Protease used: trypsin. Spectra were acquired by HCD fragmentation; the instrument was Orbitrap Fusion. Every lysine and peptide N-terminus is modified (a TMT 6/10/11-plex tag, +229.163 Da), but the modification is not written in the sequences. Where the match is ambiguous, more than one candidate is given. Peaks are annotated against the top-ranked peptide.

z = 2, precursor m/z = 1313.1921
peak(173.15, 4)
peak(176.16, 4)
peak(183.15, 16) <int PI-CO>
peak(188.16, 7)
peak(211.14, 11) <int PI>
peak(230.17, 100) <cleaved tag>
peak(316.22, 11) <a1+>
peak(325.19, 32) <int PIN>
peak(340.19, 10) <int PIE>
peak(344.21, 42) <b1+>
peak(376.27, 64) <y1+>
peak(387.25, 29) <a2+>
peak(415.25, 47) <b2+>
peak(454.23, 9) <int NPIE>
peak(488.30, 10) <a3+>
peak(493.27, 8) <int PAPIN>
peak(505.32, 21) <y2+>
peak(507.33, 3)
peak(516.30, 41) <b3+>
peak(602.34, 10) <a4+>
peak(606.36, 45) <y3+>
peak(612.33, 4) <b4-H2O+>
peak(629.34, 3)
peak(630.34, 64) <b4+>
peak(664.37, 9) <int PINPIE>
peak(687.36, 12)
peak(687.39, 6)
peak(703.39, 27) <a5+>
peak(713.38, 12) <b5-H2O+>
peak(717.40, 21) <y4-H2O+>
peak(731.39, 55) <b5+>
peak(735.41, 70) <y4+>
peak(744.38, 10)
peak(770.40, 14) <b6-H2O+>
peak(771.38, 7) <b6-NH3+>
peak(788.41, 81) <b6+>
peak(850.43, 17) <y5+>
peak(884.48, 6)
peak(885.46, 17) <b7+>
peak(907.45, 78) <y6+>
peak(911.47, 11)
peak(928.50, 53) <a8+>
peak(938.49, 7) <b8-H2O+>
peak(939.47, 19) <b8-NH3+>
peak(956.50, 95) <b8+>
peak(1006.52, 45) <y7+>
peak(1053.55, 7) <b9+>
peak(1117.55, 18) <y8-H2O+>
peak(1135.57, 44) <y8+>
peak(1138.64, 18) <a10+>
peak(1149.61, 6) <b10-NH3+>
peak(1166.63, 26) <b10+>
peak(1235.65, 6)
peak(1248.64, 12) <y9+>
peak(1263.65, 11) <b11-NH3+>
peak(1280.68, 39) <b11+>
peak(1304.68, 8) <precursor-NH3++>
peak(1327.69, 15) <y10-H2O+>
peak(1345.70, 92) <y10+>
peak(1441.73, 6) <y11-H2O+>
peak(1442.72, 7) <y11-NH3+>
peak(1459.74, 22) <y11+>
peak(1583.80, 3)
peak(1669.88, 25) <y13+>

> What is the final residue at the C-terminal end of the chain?
Lysine, written K.

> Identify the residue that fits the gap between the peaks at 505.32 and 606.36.
The residue matching the gap of 101.04 is threonine (T), residue mass 101.05.

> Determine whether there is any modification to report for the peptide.
None.

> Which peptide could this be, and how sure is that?
- NATNTGPAPINPIEVGDETEK [0.99]

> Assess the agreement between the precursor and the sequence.
That is an error of -0.1 ppm, since the calculated m/z is 1313.1922.

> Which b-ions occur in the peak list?
b1, b2, b3, b4, b5, b6, b7, b8, b9, b10 and b11.

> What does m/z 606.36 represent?
mz=606.36; ion=y3+; description=the last 3 residues (TEK), charge 1+